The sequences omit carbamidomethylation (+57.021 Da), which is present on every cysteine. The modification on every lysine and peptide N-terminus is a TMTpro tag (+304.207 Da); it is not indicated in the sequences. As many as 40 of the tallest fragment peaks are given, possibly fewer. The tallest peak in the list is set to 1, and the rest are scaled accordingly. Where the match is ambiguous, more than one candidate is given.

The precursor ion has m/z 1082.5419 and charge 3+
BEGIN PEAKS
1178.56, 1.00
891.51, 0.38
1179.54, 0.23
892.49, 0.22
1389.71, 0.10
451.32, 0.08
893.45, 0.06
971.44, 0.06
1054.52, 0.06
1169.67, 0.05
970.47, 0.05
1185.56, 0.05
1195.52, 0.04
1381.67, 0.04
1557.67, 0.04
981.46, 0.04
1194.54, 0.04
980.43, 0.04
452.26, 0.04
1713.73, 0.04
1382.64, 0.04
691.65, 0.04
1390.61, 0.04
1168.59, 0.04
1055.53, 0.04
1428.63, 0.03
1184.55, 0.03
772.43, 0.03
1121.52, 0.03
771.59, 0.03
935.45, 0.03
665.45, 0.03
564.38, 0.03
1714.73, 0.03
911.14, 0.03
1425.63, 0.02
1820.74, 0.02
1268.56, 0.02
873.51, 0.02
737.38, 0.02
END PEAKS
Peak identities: 451.32 y1 | 564.38 y2 | 665.45 y3 | 891.51 y5 | 1054.52 y6 | 1168.59 y7 | 772.43 b5 | 935.45 b6 | 1121.52 b8 | 1268.56 b9 | 1381.67 b10 | 873.51 y5-18 | 980.43 y13-18^2 | 892.49 y5 13C | 1055.53 y6 13C | 1382.64 b10 13C
Best match: PAVEAYGEFLCMFEENYPETLK (confidence 99%)
Modified residues: only the fixed ones
Formula: C136[13C]14H223N27[15N]4O44S2
Calculated monoisotopic mass: 3244.5958 Da
Share of listed intensity explained: 34%
Backbone bonds with an ion: 11 of 21
Protein match: SEC14-like protein 2 (SEC14L2, O76054)
Residues: 166-187
Taxon: Homo sapiens
Measured neutral mass: 3244.604 Da

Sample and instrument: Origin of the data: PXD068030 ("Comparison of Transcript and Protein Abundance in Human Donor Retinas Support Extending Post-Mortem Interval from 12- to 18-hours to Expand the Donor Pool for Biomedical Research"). Sample species: Homo sapiens. Recorded for this sample: material: retina (macular punch inferior to fovea); mixed in multiplex: post-mortem interval 12 h and 18 h, 7 donors; fraction: high pH fraction 30% acetonitrile. enzyme=trypsin. Instrument used: Orbitrap Eclipse. Fragmentation used: CID. The fragment scans are low resolution (about ±0.5 m/z).